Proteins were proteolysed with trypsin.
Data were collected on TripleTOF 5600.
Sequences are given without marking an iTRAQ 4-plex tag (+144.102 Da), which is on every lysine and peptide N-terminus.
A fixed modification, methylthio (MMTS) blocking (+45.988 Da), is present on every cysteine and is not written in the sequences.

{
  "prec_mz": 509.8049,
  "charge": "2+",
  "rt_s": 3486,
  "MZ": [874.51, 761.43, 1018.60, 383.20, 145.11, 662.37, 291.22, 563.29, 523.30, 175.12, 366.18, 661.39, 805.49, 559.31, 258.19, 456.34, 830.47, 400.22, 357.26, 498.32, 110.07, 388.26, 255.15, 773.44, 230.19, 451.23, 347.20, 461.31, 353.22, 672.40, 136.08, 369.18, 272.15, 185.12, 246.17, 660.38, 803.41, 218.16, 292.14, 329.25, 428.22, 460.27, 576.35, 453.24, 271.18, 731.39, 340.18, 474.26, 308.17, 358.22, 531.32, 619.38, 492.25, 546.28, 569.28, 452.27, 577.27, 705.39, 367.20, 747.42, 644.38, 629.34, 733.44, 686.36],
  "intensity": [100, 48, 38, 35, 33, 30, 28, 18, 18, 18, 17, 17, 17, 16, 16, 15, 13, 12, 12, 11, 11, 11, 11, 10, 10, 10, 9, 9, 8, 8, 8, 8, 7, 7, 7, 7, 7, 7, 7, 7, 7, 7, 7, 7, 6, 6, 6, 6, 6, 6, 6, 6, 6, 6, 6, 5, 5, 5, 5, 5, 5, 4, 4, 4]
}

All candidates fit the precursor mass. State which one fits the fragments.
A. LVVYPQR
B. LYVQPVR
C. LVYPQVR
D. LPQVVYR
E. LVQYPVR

It is A, LVVYPQR. Matched b and y ions by option: 7 for A, 2 for B, 4 for C, 2 for D and 4 for E.

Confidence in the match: 95%
Fragment assignments: 136.08 is Imm-Y, 175.12 is y1+, 230.19 is a1+, 357.26 is b2+, 383.20 is y3-NH3+, 400.22 is y3+, 456.34 is b3+, 546.28 is y4-NH3+, 563.29 is y4+, 662.37 is y5+, 761.43 is y6+